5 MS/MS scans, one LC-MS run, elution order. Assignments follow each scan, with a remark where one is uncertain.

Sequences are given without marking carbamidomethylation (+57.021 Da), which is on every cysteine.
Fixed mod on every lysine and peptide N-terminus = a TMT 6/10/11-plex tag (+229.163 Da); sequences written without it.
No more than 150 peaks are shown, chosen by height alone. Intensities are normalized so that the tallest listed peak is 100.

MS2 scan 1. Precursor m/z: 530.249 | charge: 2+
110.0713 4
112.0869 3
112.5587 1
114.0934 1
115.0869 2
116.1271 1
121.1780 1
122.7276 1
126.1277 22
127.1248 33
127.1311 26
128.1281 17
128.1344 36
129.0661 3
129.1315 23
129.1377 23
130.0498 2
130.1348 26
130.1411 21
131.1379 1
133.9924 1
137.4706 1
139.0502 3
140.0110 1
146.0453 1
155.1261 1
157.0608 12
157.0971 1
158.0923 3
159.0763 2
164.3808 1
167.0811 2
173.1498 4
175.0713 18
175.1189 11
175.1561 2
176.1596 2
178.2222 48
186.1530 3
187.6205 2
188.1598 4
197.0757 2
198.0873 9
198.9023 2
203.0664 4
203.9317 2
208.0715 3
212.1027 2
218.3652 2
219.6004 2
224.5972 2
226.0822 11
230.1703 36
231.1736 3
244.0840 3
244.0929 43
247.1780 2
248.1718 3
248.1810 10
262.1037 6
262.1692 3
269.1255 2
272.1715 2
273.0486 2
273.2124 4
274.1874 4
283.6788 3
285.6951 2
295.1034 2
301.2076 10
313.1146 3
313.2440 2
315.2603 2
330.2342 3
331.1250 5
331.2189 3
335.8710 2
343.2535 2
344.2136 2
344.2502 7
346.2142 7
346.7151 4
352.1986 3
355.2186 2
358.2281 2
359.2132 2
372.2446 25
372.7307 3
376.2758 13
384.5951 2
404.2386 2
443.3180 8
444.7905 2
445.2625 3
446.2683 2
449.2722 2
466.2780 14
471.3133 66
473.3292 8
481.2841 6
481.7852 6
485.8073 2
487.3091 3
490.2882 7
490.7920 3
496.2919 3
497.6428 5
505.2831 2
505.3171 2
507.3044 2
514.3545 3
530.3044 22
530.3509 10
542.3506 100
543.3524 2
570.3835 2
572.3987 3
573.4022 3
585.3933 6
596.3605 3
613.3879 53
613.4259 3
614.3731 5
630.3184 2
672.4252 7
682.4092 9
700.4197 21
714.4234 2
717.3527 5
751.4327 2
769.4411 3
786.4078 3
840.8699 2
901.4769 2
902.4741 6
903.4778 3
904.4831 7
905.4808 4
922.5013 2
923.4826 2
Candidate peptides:
- AAVAASSS[Phospho]S - very likely, 95%
- AAVAASSSS[Phospho] - long shot, 5%
Localization is not certain.
Calculated mass: 1058.4848 Da | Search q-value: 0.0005
Fragment assignments (first sequence): 126.1277 = reporter; 127.1248 = reporter; 127.1311 = reporter; 128.1281 = reporter; 128.1344 = reporter; 129.1315 = reporter; 129.1377 = reporter; 130.1348 = reporter; 130.1411 = reporter; 131.1379 = reporter; 159.0763 = int AS; 175.0713 = y(2)-H3PO4; 230.1703 = cleaved tag; 231.1736 = cleaved tag iso1; 262.1037 = y(3)-H3PO4; 273.0486 = y(2); 273.2124 = a(1); 301.2076 = b(1); 344.2502 = a(2); 372.2446 = b(2); 443.3180 = a(3); 471.3133 = b(3); 514.3545 = a(4); 542.3506 = b(4); 543.3524 = b(4) iso1; 585.3933 = a(5); 613.3879 = b(5); 672.4252 = a(6); 682.4092 = b(6)-H2O; 700.4197 = b(6); 769.4411 = b(7)-H2O

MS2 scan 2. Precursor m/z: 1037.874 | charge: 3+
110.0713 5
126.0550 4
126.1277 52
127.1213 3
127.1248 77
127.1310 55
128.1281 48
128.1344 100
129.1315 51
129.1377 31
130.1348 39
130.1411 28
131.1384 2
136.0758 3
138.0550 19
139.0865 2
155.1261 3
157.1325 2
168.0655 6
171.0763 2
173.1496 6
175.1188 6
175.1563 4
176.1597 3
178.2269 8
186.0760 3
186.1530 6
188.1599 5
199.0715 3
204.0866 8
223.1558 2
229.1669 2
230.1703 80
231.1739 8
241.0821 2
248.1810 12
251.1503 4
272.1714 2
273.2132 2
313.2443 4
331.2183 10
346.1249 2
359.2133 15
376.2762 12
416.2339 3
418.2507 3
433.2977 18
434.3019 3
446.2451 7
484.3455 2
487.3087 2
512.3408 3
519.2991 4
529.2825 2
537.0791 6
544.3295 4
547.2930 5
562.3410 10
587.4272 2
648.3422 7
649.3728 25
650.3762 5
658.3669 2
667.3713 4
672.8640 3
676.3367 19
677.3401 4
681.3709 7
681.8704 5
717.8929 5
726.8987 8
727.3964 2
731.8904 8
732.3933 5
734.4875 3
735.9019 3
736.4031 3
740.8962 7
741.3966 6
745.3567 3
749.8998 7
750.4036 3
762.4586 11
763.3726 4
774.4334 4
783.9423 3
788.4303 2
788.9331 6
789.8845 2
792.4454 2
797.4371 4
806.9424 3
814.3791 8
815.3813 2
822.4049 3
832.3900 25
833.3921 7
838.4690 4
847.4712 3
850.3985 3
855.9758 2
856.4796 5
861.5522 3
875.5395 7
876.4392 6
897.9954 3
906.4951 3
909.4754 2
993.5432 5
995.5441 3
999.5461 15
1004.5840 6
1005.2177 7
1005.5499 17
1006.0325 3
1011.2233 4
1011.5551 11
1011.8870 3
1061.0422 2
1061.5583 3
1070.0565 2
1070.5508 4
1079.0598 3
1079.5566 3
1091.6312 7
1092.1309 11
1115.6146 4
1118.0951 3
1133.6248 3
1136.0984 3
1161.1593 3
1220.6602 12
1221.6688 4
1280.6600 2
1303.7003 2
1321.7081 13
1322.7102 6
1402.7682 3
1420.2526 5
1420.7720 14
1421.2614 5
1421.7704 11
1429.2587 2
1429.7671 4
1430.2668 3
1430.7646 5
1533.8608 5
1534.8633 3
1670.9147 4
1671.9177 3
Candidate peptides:
- ESTESS[Phospho]PGKHLVTSEELISEGK - near certain, 98%
Calculated mass: 3110.5993 Da | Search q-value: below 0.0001 | Organism: Mus musculus
Fragment assignments: 110.0713 = imm(H); 126.1277 = reporter; 127.1213 = reporter; 127.1248 = reporter; 127.1310 = reporter; 128.1281 = reporter; 128.1344 = reporter; 129.1315 = reporter; 129.1377 = reporter; 130.1348 = reporter; 130.1411 = reporter; 131.1384 = reporter; 223.1558 = int HL-CO; 230.1703 = cleaved tag; 231.1739 = cleaved tag iso1; 251.1503 = int HL; 331.2183 = a(1); 346.1249 = int SEE; 359.2133 = b(1); 376.2762 = y(1); 418.2507 = a(2); 433.2977 = y(2); 434.3019 = y(2) iso1; 446.2451 = b(2); 512.3408 = int PGK; 519.2991 = a(3); 529.2825 = b(3)-H2O; 544.3295 = y(3)-H2O; 547.2930 = b(3); 562.3410 = y(3); 648.3422 = a(4); 649.3728 = y(4); 650.3762 = y(4) iso1; 676.3367 = b(4); 677.3401 = b(4) iso1; 740.8962 = b(10)-H3PO4^2+; 741.3966 = b(10)-H3PO4^2+ iso1; 745.3567 = b(5)-H2O; 762.4586 = y(5); 763.3726 = b(5); 789.8845 = b(10)^2+; 797.4371 = b(11)-H3PO4^2+; 832.3900 = b(6)-H3PO4; 833.3921 = b(6)-H3PO4 iso1; 861.5522 = int PGKHLV; 875.5395 = y(6); 1004.5840 = y(7); 1005.2177 = precursor-H3PO4^3+; 1005.5499 = precursor-H3PO4^3+ iso1; 1070.0565 = b(16)-H3PO4^2+; 1070.5508 = b(16)-H3PO4^2+ iso1; 1091.6312 = y(16)^2+; 1092.1309 = y(16)^2+ iso1; 1115.6146 = y(8)-H2O; 1133.6248 = y(8); 1220.6602 = y(9); 1221.6688 = y(9) iso1; 1303.7003 = y(10)-H2O; 1321.7081 = y(10); 1322.7102 = y(10) iso1; 1402.7682 = y(11)-H2O; 1420.7720 = y(11); 1421.7704 = y(11) iso1; 1533.8608 = y(12); 1534.8633 = y(12) iso1; 1670.9147 = y(13); 1671.9177 = y(13) iso1

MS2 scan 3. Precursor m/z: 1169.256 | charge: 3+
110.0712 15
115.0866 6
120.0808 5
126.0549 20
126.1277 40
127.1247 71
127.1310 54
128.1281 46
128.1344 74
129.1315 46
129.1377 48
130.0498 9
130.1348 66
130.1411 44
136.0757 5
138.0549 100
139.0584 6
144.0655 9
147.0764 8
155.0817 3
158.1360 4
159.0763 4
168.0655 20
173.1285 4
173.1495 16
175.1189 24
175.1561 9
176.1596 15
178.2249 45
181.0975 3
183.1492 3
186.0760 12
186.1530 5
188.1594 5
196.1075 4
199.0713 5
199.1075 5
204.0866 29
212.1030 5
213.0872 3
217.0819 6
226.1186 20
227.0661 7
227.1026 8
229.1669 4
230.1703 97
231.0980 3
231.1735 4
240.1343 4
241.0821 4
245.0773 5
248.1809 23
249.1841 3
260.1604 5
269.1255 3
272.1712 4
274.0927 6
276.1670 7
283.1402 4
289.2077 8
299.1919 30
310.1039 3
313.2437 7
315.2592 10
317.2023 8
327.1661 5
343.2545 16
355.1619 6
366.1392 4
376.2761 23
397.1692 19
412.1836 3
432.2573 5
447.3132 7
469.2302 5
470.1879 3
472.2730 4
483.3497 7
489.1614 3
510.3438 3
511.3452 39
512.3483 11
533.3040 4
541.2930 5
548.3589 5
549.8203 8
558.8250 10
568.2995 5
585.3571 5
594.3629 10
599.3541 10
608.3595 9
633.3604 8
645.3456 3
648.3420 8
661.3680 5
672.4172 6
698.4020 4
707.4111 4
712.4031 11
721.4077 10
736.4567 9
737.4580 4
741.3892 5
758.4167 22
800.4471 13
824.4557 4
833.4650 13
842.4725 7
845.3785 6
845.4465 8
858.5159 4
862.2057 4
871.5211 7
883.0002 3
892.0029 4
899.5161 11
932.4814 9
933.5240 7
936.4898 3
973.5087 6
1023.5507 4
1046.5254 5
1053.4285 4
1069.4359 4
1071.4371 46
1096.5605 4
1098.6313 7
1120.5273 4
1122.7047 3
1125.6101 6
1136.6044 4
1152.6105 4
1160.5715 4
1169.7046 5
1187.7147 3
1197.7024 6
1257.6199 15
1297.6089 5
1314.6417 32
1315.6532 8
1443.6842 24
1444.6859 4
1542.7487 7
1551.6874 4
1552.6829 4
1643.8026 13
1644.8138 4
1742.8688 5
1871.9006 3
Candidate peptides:
- S[Phospho]PGSNSKVPEIEVTVEGPNNSSPQTSAVR - very likely, 95%
Calculated mass: 3504.7503 Da | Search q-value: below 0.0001 | Organism: Mus musculus
Fragment assignments: 126.1277 = reporter; 127.1247 = reporter; 127.1310 = reporter; 128.1281 = reporter; 128.1344 = reporter; 129.1315 = reporter; 129.1377 = reporter; 130.1348 = reporter; 130.1411 = reporter; 175.1189 = y(1); 230.1703 = cleaved tag; 231.1735 = cleaved tag iso1; 269.1255 = int GPN; 327.1661 = int PQT; 397.1692 = b(1); 432.2573 = y(4); 469.2302 = int PEIE; 533.3040 = y(5); 549.8203 = b(7)-H3PO4^2+; 568.2995 = int PEIEV; 599.3541 = b(8)-H3PO4^2+; 648.3420 = b(8)^2+; 661.3680 = y(6); 712.4031 = b(10)-H3PO4^2+; 741.3892 = y(7)-NH3; 758.4167 = y(7); 800.4471 = int PGSNSK; 833.4650 = b(12)-H3PO4^2+; 845.4465 = y(8); 883.0002 = b(13)-H3PO4^2+; 932.4814 = y(9); 933.5240 = b(14)-H3PO4^2+; 973.5087 = b(14)-H2O^2+; 1046.5254 = y(10); 1096.5605 = b(16)^2+; 1098.6313 = b(7)-H3PO4; 1136.6044 = precursor-H3PO4^3+; 1160.5715 = y(11); 1197.7024 = b(8)-H3PO4; 1257.6199 = y(12); 1297.6089 = y(13)-NH3; 1314.6417 = y(13); 1315.6532 = y(13) iso1; 1443.6842 = y(14); 1444.6859 = y(14) iso1; 1542.7487 = y(15); 1643.8026 = y(16); 1644.8138 = y(16) iso1; 1742.8688 = y(17); 1871.9006 = y(18)

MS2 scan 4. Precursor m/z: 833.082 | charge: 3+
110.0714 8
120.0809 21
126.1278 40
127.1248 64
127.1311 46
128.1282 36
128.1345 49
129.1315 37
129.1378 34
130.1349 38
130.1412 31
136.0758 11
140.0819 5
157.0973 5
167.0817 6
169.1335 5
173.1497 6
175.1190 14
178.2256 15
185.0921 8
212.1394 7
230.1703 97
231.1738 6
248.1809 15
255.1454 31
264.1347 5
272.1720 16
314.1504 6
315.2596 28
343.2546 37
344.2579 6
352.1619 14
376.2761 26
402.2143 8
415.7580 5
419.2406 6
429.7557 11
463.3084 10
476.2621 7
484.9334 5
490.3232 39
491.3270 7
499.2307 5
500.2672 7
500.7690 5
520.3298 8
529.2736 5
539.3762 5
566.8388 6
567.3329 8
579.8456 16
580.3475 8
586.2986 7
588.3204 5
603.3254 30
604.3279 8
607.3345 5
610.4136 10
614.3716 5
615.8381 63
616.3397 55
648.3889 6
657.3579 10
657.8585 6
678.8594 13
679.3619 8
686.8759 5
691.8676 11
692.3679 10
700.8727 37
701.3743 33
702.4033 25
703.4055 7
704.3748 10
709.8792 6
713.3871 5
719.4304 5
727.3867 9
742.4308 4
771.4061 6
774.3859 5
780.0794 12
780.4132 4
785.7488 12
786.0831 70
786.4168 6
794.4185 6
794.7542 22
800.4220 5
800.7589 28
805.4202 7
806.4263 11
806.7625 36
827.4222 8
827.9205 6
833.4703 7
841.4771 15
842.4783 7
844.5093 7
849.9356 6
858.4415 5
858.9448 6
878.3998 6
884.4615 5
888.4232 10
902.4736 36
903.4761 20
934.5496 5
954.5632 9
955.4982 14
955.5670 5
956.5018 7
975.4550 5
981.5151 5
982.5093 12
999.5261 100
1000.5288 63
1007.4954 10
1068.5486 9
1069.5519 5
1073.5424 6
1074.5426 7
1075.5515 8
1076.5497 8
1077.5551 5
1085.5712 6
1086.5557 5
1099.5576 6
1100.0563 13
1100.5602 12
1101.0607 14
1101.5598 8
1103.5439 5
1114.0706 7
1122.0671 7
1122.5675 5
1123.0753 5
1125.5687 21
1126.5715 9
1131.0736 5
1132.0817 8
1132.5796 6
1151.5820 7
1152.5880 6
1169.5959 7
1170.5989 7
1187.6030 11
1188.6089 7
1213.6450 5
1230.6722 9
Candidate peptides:
- IFPDRLSGDT[Phospho]SPPTTPSFPR - likely, 70%
- IFPDRLSGDTS[Phospho]PPTTPSFPR - long shot, 30%
Localization is not certain.
Organism: Mus musculus
Fragment assignments (first sequence): 120.0809 = imm(F); 126.1278 = reporter; 127.1248 = reporter; 127.1311 = reporter; 128.1282 = reporter; 128.1345 = reporter; 129.1315 = reporter; 129.1378 = reporter; 130.1349 = reporter; 130.1412 = reporter; 157.0973 = int SP-CO; 167.0817 = int SP-H2O; 175.1190 = y(1); 185.0921 = int SP; 230.1703 = cleaved tag; 231.1738 = cleaved tag iso1; 255.1454 = y(2)-NH3; 272.1720 = y(2); 315.2596 = a(1); 343.2546 = b(1); 344.2579 = b(1) iso1; 402.2143 = y(3)-NH3; 419.2406 = y(3); 429.7557 = b(5)^2+; 490.3232 = b(2); 491.3270 = b(2) iso1; 500.2672 = y(9)^2+; 500.7690 = y(9)^2+ iso1; 586.2986 = y(5)-NH3; 603.3254 = y(5); 604.3279 = y(5) iso1; 615.8381 = b(9)^2+; 616.3397 = b(9)^2+ iso1; 657.3579 = b(10)-H3PO4^2+; 657.8585 = b(10)-H3PO4^2+ iso1; 700.8727 = b(11)-H3PO4^2+; 701.3743 = b(11)-H3PO4^2+ iso1; 702.4033 = b(4); 703.4055 = b(4) iso1; 704.3748 = y(6); 800.4220 = precursor-H3PO4^3+; 805.4202 = y(7); 841.4771 = b(5)-NH3; 842.4783 = b(5)-NH3 iso1; 884.4615 = y(8)-H2O; 902.4736 = y(8); 903.4761 = y(8) iso1; 954.5632 = b(6)-NH3; 955.5670 = b(6)-NH3 iso1; 981.5151 = y(9)-H2O; 982.5093 = y(9)-NH3; 999.5261 = y(9); 1000.5288 = y(9) iso1; 1068.5486 = y(10)-H2O; 1069.5519 = y(10)-H2O iso1; 1086.5557 = y(10); 1169.5959 = y(11)-H3PO4; 1170.5989 = y(11)-H3PO4 iso1; 1213.6450 = b(9)-NH3; 1230.6722 = b(9)

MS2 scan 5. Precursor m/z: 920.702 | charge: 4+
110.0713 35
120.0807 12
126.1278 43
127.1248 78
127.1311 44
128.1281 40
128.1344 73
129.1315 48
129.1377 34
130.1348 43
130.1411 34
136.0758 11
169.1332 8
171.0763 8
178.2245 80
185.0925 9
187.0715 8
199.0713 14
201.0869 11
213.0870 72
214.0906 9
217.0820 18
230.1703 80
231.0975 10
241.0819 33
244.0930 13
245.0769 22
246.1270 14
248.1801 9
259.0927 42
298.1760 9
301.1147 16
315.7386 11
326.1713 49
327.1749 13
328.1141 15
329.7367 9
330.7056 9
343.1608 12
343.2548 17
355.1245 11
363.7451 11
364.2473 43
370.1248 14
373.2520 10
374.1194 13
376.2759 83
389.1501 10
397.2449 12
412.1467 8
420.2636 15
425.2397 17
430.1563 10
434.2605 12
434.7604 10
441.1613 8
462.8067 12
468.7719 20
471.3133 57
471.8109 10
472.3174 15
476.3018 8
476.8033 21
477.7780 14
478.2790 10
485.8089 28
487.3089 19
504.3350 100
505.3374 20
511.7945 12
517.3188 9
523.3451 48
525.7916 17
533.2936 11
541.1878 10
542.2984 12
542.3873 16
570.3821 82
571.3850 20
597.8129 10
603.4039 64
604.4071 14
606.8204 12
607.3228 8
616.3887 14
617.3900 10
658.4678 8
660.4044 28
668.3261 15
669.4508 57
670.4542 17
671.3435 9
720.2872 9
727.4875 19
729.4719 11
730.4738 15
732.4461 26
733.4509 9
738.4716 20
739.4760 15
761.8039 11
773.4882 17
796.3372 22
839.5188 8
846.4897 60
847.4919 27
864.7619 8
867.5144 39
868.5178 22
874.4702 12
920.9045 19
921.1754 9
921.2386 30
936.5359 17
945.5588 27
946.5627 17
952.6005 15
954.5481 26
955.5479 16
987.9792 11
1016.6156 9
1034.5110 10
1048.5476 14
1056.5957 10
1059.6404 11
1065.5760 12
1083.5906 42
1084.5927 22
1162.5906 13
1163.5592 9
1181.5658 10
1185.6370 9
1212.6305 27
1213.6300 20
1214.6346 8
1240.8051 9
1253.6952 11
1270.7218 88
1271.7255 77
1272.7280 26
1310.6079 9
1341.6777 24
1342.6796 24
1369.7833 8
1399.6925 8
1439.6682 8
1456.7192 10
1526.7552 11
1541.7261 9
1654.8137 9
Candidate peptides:
- LQVVS[Phospho]ESEEEGGADEEEALVPDIVNEVQK - near certain, 99%
Calculated mass: 3678.7807 Da | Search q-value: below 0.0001 | Organism: Mus musculus
Fragment assignments: 126.1278 = reporter; 127.1248 = reporter; 127.1311 = reporter; 128.1281 = reporter; 128.1344 = reporter; 129.1315 = reporter; 129.1377 = reporter; 130.1348 = reporter; 130.1411 = reporter; 185.0925 = int PD-CO; 187.0715 = int EG; 199.0713 = int ES-H2O; 201.0869 = int EA; 213.0870 = int PD; 214.0906 = int PD iso1; 217.0820 = int ES; 230.1703 = cleaved tag; 231.0975 = int EE-CO; 241.0819 = int EE-H2O; 244.0930 = int NE; 245.0769 = int DE; 259.0927 = int EE; 301.1147 = int GGAD; 326.1713 = int PDI; 327.1749 = int PDI iso1; 343.1608 = int VNE; 343.2548 = b(1); 374.1194 = int DEE; 376.2759 = y(1); 425.2397 = int LVPD; 471.3133 = b(2); 472.3174 = b(2) iso1; 487.3089 = y(2)-NH3; 504.3350 = y(2); 505.3374 = y(2) iso1; 542.3873 = a(3); 570.3821 = b(3); 571.3850 = b(3) iso1; 603.4039 = y(3); 604.4071 = y(3) iso1; 668.3261 = int PDIVNE; 669.4508 = b(4); 670.4542 = b(4) iso1; 732.4461 = y(4); 733.4509 = y(4) iso1; 738.4716 = b(5)-H3PO4; 739.4760 = b(5)-H3PO4 iso1; 846.4897 = y(5); 847.4919 = y(5) iso1; 867.5144 = b(6)-H3PO4; 868.5178 = b(6)-H3PO4 iso1; 945.5588 = y(6); 946.5627 = y(6) iso1; 954.5481 = b(7)-H3PO4; 955.5479 = b(7)-H3PO4 iso1; 1034.5110 = b(7)-H2O; 1083.5906 = b(8)-H3PO4; 1084.5927 = b(8)-H3PO4 iso1; 1163.5592 = b(8)-H2O; 1181.5658 = b(8); 1212.6305 = b(9)-H3PO4; 1213.6300 = b(9)-H3PO4 iso1; 1214.6346 = b(9)-H3PO4 iso2; 1253.6952 = y(9)-NH3; 1270.7218 = y(9); 1271.7255 = y(9) iso1; 1272.7280 = y(9) iso2; 1310.6079 = b(9); 1341.6777 = b(10)-H3PO4; 1342.6796 = b(10)-H3PO4 iso1; 1369.7833 = y(10); 1526.7552 = b(13)-H3PO4

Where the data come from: organism=Mus musculus. Conditions of this sample: strain: mouse embryonic fibroblasts; material: cells; medium: 25 mM glucose medium; extract: Fe-NTA phosphopeptide enrichment; mixed genotypes: IRE1 knockout and IRE1 knockout with IRE1-HA re-expression. Proteins were digested with trypsin. Note that the data were acquired on Orbitrap Fusion Lumos with HCD fragmentation.